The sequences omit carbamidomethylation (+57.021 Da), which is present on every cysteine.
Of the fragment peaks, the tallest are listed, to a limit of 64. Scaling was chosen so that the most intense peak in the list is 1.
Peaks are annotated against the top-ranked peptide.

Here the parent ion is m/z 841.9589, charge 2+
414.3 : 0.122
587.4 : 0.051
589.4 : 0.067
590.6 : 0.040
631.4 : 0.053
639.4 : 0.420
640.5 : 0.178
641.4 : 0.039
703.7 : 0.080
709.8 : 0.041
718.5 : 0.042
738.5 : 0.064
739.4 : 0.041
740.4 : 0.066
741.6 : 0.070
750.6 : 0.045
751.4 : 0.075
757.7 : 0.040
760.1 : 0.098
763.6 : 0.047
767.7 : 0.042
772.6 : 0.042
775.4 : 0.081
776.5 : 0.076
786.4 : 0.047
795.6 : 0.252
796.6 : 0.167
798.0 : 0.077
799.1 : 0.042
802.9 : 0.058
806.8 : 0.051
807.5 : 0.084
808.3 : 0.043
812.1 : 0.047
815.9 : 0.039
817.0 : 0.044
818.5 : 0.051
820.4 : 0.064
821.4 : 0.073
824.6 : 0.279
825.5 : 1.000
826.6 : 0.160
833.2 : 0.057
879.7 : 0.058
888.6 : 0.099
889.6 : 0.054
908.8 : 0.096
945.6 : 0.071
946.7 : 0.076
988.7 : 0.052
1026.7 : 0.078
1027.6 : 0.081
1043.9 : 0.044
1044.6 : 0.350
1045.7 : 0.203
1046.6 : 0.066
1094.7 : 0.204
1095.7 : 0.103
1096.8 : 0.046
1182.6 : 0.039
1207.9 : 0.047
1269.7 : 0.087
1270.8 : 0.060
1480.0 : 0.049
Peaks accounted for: {"y4": 414.3, "y6 +PQ": 639.4, "y7 +V": 738.5, "y8 +G": 795.6, "y9 +L": 908.8, "y11 +GE": 1094.7, "b5": 589.4, "b7 +GE": 775.4, "b8 +L": 888.6, "b9 +G": 945.6, "b10 +V": 1044.6, "b12 +PQ": 1269.7, "b14 +PL": 1480.0, "b10-H2O": 1026.7, "b10-NH3": 1027.6, "parent-H2O++": 833.2, "y6 isotope": 640.5, "y8 isotope": 796.6, "b8 isotope": 889.6, "b10 isotope": 1045.7, "y11 isotope": 1095.7, "b12 isotope": 1270.8}
Peptide matches: {"FEQALGELGVPQPLGK": "99%"}
Formula: C77H123N19O23 | Calculated mass: 1681.9039 Da | Error: -0.4 ppm | Explained intensity: 45% | Taxon: Bacillus subtilis | Order not shown by the fragments: F1-L5, G6-E7, P11-Q12, P13-L14, G15-K16

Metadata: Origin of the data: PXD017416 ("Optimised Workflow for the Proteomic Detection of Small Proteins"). Organism: Bacillus subtilis subsp. subtilis str. 168. Sample conditions: strain: 168 trp+; material: cells (intracellular proteins); extract: Lys-C digest; method: LTQ Orbitrap Elite, CID. Ion dissociation was performed by CID. Fragment masses are of low resolution, good to about 0.5 m/z.